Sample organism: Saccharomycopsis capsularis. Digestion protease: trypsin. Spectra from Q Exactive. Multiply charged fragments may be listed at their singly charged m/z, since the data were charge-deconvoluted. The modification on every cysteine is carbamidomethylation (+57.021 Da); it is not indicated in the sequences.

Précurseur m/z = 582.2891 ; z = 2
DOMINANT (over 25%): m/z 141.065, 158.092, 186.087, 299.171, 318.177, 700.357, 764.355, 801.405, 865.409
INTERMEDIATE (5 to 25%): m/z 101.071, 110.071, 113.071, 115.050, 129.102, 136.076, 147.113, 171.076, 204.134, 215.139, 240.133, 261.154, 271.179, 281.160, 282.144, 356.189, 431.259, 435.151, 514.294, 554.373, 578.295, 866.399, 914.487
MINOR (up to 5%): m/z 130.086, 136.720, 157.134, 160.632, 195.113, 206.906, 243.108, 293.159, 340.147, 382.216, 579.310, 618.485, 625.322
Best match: NALTGEM[+15.9949]IGGGK
Reliability: 0.99
Lower-ranked matches: none
Modifications: oxidation on M7 | Formula: C47H82N14O18S | Mass error: -1.4 ppm | Protein: Glutamate dehydrogenase (DASC09_032740, A0AAV5QMI4)
Ion assignments:
mz,ion
115.050,internal GG
129.102,y1-H2O
130.086,y1-NH3
147.113,y1
158.092,a2
186.087,b2
204.134,y2
215.139,internal LT
261.154,y3
271.179,a3
281.160,b3-H2O
282.144,b3-NH3
299.171,b3
318.177,y4
431.259,y5
435.151,internal TGEM[+15.9949]
514.294,y6-CH4SO
578.295,y6
700.357,y8-CH4SO
764.355,y8
801.405,y9-CH4SO
865.409,y9
914.487,y10-CH4SO